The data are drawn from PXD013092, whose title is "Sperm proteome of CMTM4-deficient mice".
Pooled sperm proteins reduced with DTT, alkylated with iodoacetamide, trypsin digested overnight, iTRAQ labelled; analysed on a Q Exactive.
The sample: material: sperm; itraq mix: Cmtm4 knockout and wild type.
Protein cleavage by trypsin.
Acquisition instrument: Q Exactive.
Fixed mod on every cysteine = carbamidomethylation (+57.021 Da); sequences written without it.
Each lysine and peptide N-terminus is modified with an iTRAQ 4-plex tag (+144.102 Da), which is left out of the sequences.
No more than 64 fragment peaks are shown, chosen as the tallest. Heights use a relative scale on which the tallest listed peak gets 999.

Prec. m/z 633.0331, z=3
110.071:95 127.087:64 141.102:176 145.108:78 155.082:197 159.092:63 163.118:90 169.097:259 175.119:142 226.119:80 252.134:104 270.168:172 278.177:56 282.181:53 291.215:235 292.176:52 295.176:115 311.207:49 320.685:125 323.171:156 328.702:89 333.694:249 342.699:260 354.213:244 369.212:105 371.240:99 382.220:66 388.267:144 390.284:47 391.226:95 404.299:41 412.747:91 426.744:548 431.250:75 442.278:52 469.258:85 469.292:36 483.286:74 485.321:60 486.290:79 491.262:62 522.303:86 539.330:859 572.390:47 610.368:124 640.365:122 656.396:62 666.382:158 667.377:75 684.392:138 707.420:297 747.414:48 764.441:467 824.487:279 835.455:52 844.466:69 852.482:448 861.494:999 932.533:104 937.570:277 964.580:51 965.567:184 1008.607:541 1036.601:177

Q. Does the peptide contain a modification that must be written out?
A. Modifications to report: none.

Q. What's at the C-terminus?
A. Arginine [R].

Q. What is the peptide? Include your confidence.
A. RGQPTPALAPGPAPAPVR 99%

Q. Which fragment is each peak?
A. 861.494 y9; 539.330 y5; 426.744 b7++; 1008.607 a9; 764.441 y8; 852.482 b7; 707.420 y7; 824.487 a7; 937.570 a8; 342.699 b5++; 169.097 int PA; 333.694 b5-H2O++; 354.213 y7++; 155.082 int PG; 965.567 b8; 1036.601 b9; 141.102 int PA-CO; 270.168 y5++; 666.382 b5-H2O; 323.171 int APGP; 175.119 y1; 684.392 b5; 610.368 y6; 932.533 y10; 252.134 int PGP; 371.240 y3; 391.226 b6++; 522.303 y5-NH3; 226.119 int QP; 486.290 b3; 145.108 tag ion; 431.250 y9++; 483.286 b8++; 844.466 y9-NH3; 382.220 b6-H2O++; 127.087 int PG-CO; 491.262 int PGPAPA; 656.396 a5; 282.181 int PAL; 835.455 b7-NH3; 442.278 y4; 292.176 b4++; 747.414 y8-NH3